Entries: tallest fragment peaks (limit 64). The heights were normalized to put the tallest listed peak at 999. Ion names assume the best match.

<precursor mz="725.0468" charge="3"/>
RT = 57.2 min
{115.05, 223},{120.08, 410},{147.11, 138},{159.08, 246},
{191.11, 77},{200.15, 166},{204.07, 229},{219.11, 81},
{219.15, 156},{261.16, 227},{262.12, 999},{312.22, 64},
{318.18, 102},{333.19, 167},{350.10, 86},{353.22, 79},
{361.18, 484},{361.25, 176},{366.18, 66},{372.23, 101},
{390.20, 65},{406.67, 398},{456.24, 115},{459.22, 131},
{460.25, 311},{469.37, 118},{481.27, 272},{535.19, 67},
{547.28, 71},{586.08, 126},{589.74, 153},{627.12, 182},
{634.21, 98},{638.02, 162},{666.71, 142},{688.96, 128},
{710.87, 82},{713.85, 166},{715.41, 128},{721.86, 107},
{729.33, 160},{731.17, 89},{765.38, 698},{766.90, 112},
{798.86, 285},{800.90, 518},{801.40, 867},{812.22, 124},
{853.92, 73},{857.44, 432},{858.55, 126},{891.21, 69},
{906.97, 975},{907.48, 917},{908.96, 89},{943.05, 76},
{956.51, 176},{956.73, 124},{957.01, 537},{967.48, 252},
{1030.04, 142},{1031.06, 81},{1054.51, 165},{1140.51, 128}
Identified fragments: 715.41 y6+, 967.48 y8+ +HD, 1054.51 y9+ +S, 721.86 y12++ +QFL, 765.38 y13++ +S, 800.90 y14++ +A, 857.44 y15++ +L, 956.51 y17++ +VV, 1030.04 y18++ +F, 115.05 b1+ +[Carbamyl]-A, 262.12 b2+ +F, 361.18 b3+ +V, 460.25 b4+ +V, 333.19 a3+, 159.08 internal AS, 261.16 internal FL, 120.08 F immonium, 801.40 y14++ isotope
Proposed peptide: [Carbamyl]-AFVVLASQFLSHDPEQLTK (0.80)
Neutral mass: 2172.119 Da

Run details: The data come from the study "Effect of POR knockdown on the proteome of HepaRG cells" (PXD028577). The material is from Homo sapiens. The sample: strain: HepaRG; material: differentiated HepaRG cells; genotype: vector control. Peptides were generated by digestion with trypsin. Spectrometer: 6550 iFunnel Q-TOF LC/MS.